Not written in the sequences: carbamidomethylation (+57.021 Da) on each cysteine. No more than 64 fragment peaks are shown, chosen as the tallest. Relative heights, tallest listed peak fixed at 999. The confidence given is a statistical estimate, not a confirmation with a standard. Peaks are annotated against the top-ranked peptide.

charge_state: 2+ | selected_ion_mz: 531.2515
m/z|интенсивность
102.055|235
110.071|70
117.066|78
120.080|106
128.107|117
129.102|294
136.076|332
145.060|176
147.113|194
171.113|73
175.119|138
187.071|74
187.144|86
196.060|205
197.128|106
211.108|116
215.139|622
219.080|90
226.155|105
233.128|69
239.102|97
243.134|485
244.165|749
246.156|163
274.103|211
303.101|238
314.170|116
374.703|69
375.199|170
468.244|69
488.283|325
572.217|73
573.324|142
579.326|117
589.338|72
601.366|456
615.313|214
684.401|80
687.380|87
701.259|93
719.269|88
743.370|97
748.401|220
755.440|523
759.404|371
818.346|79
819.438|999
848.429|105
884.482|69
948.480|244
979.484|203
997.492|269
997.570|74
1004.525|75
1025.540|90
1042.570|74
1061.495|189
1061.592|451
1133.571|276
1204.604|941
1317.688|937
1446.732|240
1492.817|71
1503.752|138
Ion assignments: 147.113 y1 +K | 244.165 y2 +P | 573.324 y5 +TEV | 759.404 y6 +W | 303.101 b2 +(+26)-EM(ox) | 719.269 b5 +WTE | 129.102 y1-H2O | 226.155 y2-H2O | 239.102 b2-CH4SO | 572.217 b4-H2O | 701.259 b5-H2O | 1061.495 precursor | 102.055 imm E
Shortlist:
* (+26)-EM(ox)WTEVPK (tentative)
Neutral mass: 1060.488 Da

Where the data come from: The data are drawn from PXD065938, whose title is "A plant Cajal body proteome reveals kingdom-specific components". Biological source: Nicotiana benthamiana. Experimental condition: material: leaf nuclear fractions and isolated Cajal bodies; extract: fluorescence-activated sorted nuclei and particles, crosslink reversed; method: label-free, Orbitrap Exploris 480, top20 HCD; pooled peak list. Digestion protease: trypsin. Where isotope peaks gave a fragment's charge, it was converted to its singly charged m/z.